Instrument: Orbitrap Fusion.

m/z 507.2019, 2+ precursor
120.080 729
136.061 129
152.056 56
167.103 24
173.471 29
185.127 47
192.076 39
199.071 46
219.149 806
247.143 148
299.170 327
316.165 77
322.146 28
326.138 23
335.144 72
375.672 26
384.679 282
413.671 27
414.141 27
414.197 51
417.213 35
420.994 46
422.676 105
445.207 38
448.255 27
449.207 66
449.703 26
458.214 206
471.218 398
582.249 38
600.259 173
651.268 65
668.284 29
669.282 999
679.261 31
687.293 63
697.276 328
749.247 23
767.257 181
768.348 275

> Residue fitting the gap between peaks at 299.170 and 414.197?
The interval measures 115.027 and matches aspartate (D), residue mass 115.027.

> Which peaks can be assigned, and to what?
y1 +R(+10): 185.127
y3 +GG: 299.170
y4 +D: 414.197
y5 +G: 471.218
y6 +E: 600.259
y7 +S(ph): 767.257
b2 +FV: 247.143
b3 +S(ph): 414.141
y6-H2O: 582.249
y7-H3PO4: 669.282
y7-H2O: 749.247
y7-H3PO4²⁺: 335.144
y8-H3PO4: 768.348
y8-H3PO4²⁺: 384.679
b3-H3PO4: 316.165
b4-H3PO4: 445.207
a2: 219.149
precursor-H3PO4²⁺: 458.214
imm F: 120.080

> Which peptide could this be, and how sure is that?
FVS(ph)EGDGGR(+10) (99%)

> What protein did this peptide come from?
Programmed cell death protein 4 (PDCD4, Q53EL6), residues 455 to 463.